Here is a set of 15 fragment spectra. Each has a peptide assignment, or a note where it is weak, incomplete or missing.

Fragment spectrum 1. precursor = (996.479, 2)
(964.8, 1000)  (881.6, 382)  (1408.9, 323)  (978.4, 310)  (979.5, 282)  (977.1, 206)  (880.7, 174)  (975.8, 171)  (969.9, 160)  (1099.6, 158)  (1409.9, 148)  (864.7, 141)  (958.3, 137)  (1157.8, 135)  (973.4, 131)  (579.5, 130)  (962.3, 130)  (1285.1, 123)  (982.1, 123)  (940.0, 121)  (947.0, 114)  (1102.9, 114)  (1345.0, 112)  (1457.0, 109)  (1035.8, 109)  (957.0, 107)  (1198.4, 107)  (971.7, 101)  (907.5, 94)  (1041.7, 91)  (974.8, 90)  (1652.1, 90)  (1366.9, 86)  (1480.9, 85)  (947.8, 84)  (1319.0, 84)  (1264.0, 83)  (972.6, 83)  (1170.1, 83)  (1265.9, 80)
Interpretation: IKVENPIVEM[Oxidation]DGDEMTR
Reliability: 80%
Other contenders: IKVENPIVEMDGDEM[Oxidation]TR, 10%
The peaks do not settle the modification site.
Peak identities for the leading candidate: 1099.6 y9 | 1170.1 b10 | 1285.1 b11 | 1408.9 y12 | 1409.9 y12+i | 1457.0 b13 | 1652.1 y14

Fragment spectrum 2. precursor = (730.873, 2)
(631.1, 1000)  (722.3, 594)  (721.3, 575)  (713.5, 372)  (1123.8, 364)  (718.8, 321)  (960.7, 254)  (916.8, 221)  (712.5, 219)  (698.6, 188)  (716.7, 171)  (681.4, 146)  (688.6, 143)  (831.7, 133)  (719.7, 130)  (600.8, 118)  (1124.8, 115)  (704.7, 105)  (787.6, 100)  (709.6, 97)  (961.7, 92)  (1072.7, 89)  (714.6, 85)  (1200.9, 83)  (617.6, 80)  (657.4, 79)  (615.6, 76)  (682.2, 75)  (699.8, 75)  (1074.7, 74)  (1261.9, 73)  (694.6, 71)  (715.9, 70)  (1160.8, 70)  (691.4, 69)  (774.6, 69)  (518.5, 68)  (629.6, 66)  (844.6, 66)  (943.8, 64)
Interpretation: VTHYEDVVETLR
Reliability: 99%
Peak identities: 518.5 y4 | 617.6 y5 | 631.1 y10^2 | 698.6 y6-H2O | 699.8 y6-H2O+i | 716.7 y6 | 722.3 precursor-H2O^2 | 831.7 y7 | 844.6 b7 | 960.7 y8 | 961.7 y8+i | 1072.7 b9 | 1123.8 y9 | 1124.8 y9+i

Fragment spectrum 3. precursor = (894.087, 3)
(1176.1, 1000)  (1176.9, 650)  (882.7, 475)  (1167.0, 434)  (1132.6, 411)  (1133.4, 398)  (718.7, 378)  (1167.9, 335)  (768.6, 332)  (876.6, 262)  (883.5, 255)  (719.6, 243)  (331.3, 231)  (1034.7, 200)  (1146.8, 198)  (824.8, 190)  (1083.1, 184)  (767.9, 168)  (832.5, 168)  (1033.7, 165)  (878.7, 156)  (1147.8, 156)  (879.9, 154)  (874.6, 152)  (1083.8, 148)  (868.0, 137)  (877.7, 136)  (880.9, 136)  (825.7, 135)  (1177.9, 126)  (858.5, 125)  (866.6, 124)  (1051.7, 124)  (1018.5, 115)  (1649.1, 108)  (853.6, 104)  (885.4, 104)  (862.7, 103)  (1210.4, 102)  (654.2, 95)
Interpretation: [Acetyl]-ATDHAQQQQQQEVIEEEEVSSPK
Reliability: 90%
Peak identities: 331.3 y3 | 654.2 b11^2 | 718.7 b12^2 | 767.9 b13^2 | 824.8 b14^2 | 1033.7 y9 | 1146.8 y10 | 1147.8 y10+i | 1210.4 b21-H2O^2

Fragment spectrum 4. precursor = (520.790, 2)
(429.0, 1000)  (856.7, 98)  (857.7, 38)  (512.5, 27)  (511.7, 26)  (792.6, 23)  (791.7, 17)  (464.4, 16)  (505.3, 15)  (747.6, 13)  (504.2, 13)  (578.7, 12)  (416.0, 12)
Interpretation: LAPDEINIR
Reliability: 90%
Peak identities: 429.0 y7^2 | 511.7 precursor-H2O^2 | 856.7 y7 | 857.7 y7+i

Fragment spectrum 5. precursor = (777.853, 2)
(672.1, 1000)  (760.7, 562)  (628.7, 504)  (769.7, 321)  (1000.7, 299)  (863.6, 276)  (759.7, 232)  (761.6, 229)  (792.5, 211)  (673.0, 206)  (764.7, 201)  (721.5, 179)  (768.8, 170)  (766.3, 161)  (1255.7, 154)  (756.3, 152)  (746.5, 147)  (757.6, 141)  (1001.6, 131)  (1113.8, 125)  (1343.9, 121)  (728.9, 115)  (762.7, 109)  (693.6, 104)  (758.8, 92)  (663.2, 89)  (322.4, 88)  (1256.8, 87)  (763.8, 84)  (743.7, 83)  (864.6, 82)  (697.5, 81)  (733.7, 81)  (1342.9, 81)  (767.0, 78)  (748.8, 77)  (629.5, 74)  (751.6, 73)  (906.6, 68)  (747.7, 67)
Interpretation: IVSPEAM[Oxidation]EDYEQK
Reliability: 90%
Peak identities: 628.7 y10^2 | 672.1 y11^2 | 721.5 y12^2 | 768.8 precursor-H2O^2 | 769.7 precursor-NH3^2 | 1255.7 y10 | 1256.8 y10+i

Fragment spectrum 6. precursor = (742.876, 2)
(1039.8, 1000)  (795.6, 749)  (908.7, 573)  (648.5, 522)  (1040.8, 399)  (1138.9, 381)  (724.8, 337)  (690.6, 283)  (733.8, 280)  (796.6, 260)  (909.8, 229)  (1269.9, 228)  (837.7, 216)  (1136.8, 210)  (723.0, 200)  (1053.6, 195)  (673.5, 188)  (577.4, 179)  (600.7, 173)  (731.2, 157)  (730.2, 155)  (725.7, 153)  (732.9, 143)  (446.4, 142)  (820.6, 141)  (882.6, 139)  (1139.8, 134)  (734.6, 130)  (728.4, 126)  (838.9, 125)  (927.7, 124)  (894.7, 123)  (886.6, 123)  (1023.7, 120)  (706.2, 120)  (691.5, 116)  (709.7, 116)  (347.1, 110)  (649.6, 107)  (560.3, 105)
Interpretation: TNMVMIFGEITTK
Reliability: 99%
Peak identities: 446.4 b4 | 577.4 b5 | 648.5 y6 | 649.6 y6+i | 673.5 b6-NH3 | 690.6 b6 | 691.5 b6+i | 795.6 y7 | 796.6 y7+i | 820.6 b7-NH3 | 837.7 b7 | 838.9 b7+i | 894.7 b8 | 908.7 y8 | 909.8 y8+i | 1023.7 b9 | 1039.8 y9 | 1040.8 y9+i | 1136.8 b10 | 1138.9 y10 | 1139.8 y10+i | 1269.9 y11

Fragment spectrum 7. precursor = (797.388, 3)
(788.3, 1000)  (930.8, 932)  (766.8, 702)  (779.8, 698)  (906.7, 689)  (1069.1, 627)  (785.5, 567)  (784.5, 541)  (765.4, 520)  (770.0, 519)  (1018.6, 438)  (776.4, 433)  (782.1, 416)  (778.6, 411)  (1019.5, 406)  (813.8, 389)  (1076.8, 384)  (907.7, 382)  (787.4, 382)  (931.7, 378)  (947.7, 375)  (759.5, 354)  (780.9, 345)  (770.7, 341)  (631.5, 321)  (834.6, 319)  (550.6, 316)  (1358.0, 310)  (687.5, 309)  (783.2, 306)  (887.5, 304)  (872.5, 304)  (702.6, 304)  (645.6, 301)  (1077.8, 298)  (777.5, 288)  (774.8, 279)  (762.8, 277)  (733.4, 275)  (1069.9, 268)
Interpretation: DGSGDVSFSPVKDPAQFSVSHAR
Reliability: 60%
Peak identities: 733.4 b22-H2O^3 | 765.4 b8 | 770.0 y14^2 | 813.8 y15^2 | 930.8 y17^2

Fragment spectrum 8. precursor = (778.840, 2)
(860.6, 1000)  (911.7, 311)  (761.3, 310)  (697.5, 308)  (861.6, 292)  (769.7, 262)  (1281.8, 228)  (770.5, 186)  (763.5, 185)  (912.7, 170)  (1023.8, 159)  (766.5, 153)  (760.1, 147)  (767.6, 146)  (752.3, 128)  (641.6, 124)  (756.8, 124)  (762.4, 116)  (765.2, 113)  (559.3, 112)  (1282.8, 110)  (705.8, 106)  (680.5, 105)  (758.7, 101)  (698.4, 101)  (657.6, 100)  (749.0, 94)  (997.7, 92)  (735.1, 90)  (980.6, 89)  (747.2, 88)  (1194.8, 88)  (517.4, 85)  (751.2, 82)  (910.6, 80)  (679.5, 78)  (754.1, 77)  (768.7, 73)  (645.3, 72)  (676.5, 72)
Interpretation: FQSGNYPSSDGNQR
Reliability: 99%
Peak identities: 517.4 b5-NH3 | 641.6 y12^2 | 676.5 y6 | 679.5 b6-H2O | 680.5 b6-NH3 | 697.5 b6 | 698.4 b6+i | 705.8 y13^2 | 763.5 y7 | 860.6 y8 | 861.6 y8+i | 1023.8 y9 | 1281.8 y12 | 1282.8 y12+i

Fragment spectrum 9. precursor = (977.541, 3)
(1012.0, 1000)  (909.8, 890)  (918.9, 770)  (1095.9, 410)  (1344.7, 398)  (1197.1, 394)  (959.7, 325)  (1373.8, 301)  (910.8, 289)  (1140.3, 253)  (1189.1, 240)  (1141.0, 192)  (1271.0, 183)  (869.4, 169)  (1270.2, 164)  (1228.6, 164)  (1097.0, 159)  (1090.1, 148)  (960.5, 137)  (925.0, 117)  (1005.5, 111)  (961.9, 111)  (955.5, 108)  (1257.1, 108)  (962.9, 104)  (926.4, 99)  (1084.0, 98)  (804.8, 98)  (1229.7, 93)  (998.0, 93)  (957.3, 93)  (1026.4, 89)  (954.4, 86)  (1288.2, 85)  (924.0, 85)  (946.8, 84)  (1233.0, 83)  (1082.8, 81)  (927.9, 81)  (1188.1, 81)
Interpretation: GKPIAESAIIVHYIDEVWPGTSPLLPK
Reliability: 90%
Peak identities: 804.8 b15^2 | 909.8 y9 or b17-H2O^2 | 918.9 b17^2 | 926.4 y16^2 | 1012.0 b18^2 | 1095.9 y10 | 1097.0 y10+i | 1233.0 y22^2 | 1288.2 b24^2 | 1344.7 b25^2

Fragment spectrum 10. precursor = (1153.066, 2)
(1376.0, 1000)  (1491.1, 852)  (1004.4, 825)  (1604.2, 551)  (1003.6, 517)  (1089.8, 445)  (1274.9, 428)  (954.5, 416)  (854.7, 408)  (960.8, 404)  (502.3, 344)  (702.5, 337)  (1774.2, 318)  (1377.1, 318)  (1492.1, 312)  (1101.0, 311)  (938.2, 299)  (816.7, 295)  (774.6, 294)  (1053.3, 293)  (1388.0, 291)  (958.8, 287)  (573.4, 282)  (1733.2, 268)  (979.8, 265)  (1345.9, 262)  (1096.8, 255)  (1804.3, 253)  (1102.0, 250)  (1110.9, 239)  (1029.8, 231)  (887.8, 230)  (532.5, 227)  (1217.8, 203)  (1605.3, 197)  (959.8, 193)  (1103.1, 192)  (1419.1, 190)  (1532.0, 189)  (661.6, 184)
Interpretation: [Acetyl]-ASTEAAELDTGKESVLEWAQK
Reliability: 99%
Peak identities: 502.3 b5 | 532.5 y4 | 573.4 b6 | 661.6 y5 | 702.5 b7 | 774.6 y6 | 887.8 b17^2 | 938.2 y17^2 | 960.8 y8 | 1053.3 y19^2 | 1089.8 y9 | 1096.8 y20^2 | 1217.8 y10 | 1274.9 y11 | 1345.9 b13 | 1376.0 y12 | 1377.1 y12+i | 1491.1 y13 | 1492.1 y13+i | 1532.0 b15 | 1604.2 y14 | 1605.3 y14+i | 1733.2 y15 | 1774.2 b17 | 1804.3 y16

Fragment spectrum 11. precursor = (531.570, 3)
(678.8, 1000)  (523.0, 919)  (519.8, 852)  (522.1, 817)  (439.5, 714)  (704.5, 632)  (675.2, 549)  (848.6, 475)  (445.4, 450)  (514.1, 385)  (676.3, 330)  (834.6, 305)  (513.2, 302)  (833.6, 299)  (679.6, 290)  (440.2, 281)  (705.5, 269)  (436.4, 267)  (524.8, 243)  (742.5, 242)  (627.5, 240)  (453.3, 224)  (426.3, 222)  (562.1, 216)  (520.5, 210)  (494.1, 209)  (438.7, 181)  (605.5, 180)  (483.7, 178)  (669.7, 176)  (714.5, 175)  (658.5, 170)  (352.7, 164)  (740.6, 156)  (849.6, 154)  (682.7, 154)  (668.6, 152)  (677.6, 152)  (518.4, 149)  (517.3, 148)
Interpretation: REDGFVFDSSYDR
Reliability: 90%
Peak identities: 352.7 b6^2 | 426.3 b7^2 | 436.4 y3-NH3 or y7-H2O^2 | 445.4 y7^2 | 453.3 y3 | 483.7 b8^2 | 518.4 b9-H2O^2 | 562.1 b10-H2O^2 | 605.5 b5 | 627.5 y5 | 704.5 b6 | 705.5 b6+i | 742.5 y6

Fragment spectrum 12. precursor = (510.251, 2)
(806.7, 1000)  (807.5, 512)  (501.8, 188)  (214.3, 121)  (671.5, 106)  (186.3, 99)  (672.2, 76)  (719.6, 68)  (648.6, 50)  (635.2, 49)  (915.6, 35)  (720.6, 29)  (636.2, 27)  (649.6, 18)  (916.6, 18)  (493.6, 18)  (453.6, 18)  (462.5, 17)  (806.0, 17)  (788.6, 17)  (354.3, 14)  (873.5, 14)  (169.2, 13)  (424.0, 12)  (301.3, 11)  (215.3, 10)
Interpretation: NVSAWWEK
Reliability: 99%
Peak identities: 186.3 a2 | 214.3 b2 | 648.6 y4 | 649.6 y4+i | 719.6 y5 | 720.6 y5+i | 806.7 y6 | 807.5 y6+i | 873.5 b7

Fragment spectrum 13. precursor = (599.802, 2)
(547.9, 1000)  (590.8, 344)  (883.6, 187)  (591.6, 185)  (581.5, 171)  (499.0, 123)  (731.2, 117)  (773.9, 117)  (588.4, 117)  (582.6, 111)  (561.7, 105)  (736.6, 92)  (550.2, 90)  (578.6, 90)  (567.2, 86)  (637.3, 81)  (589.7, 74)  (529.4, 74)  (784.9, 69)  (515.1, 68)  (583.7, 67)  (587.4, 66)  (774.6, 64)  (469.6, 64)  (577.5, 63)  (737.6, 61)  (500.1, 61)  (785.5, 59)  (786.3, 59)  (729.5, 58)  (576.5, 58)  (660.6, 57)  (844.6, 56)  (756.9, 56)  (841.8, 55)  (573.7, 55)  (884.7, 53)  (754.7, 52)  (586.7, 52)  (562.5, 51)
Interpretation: MAIFVM[Oxidation]SANAK
Reliability: 90%
Peak identities: 499.0 y9^2 | 590.8 precursor-H2O^2 | 637.3 y6 | 736.6 y7 | 883.6 y8 | 884.7 y8+i

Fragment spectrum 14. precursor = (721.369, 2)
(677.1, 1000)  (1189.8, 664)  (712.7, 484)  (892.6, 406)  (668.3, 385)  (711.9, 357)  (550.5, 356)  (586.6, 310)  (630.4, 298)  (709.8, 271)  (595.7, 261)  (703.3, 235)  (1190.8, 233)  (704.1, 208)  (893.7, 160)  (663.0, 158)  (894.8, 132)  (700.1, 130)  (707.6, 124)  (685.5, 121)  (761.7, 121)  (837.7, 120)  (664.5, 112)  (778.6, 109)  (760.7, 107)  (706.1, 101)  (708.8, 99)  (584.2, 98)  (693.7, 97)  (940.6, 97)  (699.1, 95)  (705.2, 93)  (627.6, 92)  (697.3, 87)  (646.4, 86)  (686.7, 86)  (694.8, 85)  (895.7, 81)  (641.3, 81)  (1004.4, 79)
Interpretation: VEEHLVANPSLYA
Reliability: 90%
Peak identities: 550.5 y5 | 595.7 b11^2 | 664.5 y6 | 677.1 b12^2 | 707.6 b6 | 712.7 precursor-H2O^2 | 778.6 b7 | 892.6 b8 | 893.7 b8+i | 1189.8 b11 | 1190.8 b11+i

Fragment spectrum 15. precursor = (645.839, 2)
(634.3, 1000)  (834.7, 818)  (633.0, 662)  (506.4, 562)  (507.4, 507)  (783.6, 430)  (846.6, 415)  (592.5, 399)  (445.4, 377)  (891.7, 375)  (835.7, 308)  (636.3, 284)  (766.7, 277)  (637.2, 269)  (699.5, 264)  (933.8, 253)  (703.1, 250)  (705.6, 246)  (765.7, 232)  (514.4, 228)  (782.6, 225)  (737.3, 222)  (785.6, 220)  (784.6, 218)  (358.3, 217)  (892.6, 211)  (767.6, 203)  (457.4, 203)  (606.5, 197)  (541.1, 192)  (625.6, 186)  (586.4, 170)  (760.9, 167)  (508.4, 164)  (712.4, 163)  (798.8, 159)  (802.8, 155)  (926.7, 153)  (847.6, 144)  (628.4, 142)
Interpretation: DELVELFGNVR
Reliability: 99%
Peak identities: 358.3 b3 | 445.4 y4 | 457.4 b4 | 586.4 b5 | 592.5 y5 | 699.5 b6 | 705.6 y6 | 834.7 y7 | 835.7 y7+i | 846.6 b7 | 847.6 b7+i | 933.8 y8

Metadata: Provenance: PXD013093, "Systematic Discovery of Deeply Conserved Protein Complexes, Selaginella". The sample analysed here came from Selaginella moellendorffii. Proteins were subjected to digestion with trypsin. The spectra were recorded on Orbitrap Fusion Lumos. Low-resolution MS/MS; allow 0.5 m/z on fragment masses.